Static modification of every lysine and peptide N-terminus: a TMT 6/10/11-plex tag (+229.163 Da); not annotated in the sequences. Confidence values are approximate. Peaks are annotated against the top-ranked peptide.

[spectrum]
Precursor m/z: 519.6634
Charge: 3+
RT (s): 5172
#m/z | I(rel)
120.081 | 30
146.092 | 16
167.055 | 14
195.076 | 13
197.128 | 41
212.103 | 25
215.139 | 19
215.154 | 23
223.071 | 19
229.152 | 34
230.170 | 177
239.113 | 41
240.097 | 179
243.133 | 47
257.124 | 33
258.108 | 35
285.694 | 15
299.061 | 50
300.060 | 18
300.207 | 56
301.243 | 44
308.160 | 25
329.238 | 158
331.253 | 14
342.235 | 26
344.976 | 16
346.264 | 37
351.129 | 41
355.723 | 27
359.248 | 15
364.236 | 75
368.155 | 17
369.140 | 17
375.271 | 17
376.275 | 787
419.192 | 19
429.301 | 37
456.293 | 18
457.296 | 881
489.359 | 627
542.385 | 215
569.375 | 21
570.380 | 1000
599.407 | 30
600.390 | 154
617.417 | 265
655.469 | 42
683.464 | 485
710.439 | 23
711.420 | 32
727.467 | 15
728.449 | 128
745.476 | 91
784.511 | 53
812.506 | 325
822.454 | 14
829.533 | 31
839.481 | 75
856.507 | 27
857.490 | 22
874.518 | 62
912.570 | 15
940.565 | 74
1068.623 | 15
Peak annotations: 215.14 int. LE-CO, 230.17 whole tag, 240.10 int. EQ-H2O, 243.13 int. LE, 257.12 int. QQ, 258.11 int. EQ, 301.24 a1, 329.24 b1, 359.25 y1-NH3, 376.28 y1, 429.30 a2, 457.30 b2, 489.36 y2, 542.39 a3, 570.38 b3, 599.41 y3-H2O, 600.39 y3-NH3, 617.42 y3, 655.47 a4, 683.46 b4, 727.47 y4-H2O, 728.45 y4-NH3, 745.48 y4, 784.51 a5, 812.51 b5, 856.51 y5-H2O, 857.49 y5-NH3, 874.52 y5, 912.57 a6, 940.57 b6, 1068.62 b7
Best candidate: VQILEQQLK
Chance of being right: 99%
Close rivals: nothing close
Mods: only the fixed ones | Intensity explained: 87% | Backbone bonds with an ion: 8 of 8 | Neutral mass: 1555.968 Da | Order not fixed by the main ion series: none

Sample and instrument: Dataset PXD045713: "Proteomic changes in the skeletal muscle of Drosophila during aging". organism=Drosophila melanogaster. Recorded for this sample: run type: fraction series; strain: w1118; material: thorax (skeletal muscle), male; mixed conditions: age 1 week and 8 weeks; fraction: 2. Peptides were generated by digestion with trypsin. How were the spectra acquired? On Orbitrap Fusion, using HCD.